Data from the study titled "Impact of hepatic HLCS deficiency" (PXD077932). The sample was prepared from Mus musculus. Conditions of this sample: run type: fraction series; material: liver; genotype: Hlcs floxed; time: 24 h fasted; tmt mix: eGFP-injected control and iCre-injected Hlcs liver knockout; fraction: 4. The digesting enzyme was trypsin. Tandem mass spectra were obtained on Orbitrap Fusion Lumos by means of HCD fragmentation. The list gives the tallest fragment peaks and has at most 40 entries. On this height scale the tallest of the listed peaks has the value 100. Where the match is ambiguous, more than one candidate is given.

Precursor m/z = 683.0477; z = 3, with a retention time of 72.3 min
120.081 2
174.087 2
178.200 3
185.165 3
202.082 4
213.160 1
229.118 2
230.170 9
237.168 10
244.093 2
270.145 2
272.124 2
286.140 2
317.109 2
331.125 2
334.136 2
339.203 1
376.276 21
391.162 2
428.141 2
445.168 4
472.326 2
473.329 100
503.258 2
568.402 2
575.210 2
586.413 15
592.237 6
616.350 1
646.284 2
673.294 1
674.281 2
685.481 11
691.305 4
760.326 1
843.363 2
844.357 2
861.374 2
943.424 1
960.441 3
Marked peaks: 120.081: immonium F | 174.087: a2 | 185.165: internal-VL-CO | 202.082: b2 | 213.160: internal-VL | 229.118: internal-LD | 230.170: tag ion | 237.168: y2^2 | 244.093: internal-DQ | 272.124: internal-DGV | 286.140: internal-LDG | 317.109: b3 | 331.125: internal-SDQ | 376.276: y1 | 391.162: internal-DQF | 428.141: b4-NH3 | 445.168: b4 | 473.329: y2 | 568.402: y3-H2O | 575.210: b5-NH3 | 586.413: y3 | 592.237: b5 | 673.294: b6-H2O | 674.281: b6-NH3 | 685.481: y4 | 691.305: b6 | 861.374: b8-H2O | 960.441: b9-H2O
Assignment: NSDQFVTSVLDGVVLPK(+229.16)
Conf.: very high
Mods: a TMT 6/10/11-plex tag on K17; Monoisotopic mass: 2046.1200 Da; Mass error: +0.6 ppm; Matched intensity: 91%; Bond coverage: 9 of 16; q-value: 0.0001; Order not shown by the fragments: N1-S2, T7-V13